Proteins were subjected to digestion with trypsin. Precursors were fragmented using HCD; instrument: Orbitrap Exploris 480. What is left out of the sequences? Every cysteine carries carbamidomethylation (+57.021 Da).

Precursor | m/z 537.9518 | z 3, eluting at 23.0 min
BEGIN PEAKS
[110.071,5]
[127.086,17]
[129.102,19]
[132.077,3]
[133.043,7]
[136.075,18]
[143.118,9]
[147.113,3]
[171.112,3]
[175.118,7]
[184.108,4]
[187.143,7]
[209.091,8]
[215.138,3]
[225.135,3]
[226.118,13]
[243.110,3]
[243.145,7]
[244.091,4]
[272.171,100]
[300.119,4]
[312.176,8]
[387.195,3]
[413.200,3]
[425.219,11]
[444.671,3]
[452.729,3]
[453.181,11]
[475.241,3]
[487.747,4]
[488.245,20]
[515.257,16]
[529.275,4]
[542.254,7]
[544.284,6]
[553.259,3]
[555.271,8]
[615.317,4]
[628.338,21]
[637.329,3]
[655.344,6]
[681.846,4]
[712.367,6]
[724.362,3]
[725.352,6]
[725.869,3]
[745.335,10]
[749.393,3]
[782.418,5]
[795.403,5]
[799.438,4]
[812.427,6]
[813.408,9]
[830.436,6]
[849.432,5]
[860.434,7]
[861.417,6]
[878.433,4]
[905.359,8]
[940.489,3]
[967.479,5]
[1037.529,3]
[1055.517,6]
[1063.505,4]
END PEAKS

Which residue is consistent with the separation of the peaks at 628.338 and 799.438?
Here the gap is 171.100, a match for lysine (K) with carbamylation with its residue mass of 171.101.

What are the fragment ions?
272.171: y2+
628.338: y5+
515.257: y4+
226.118: b2-NH3+
813.408: b8+
143.118: LG-CO internal
542.254: b5+
175.118: y1+
243.145: b2+
655.344: b6+
712.367: b7+
782.418: y6-NH3+
967.479: b9-NH3+
795.403: b8-H2O+
300.119: PSD internal
799.438: y6+
244.091: QD internal
413.200: PSDL internal
940.489: y8-NH3+
637.329: b6-H2O+
387.195: y3+
225.135: b2-H2O+
749.393: y13++
171.112: LG internal

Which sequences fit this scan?
NKPSDLGTK[+43.0058]LQDPR
How sure: fairly confident

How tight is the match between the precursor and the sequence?
The m/z should be 537.9532 in theory, so the error is -2.5 ppm.

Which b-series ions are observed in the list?
b2, b5, b6, b7 and b8.

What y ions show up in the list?
y1, y2, y3, y4, y5, y6 and y13.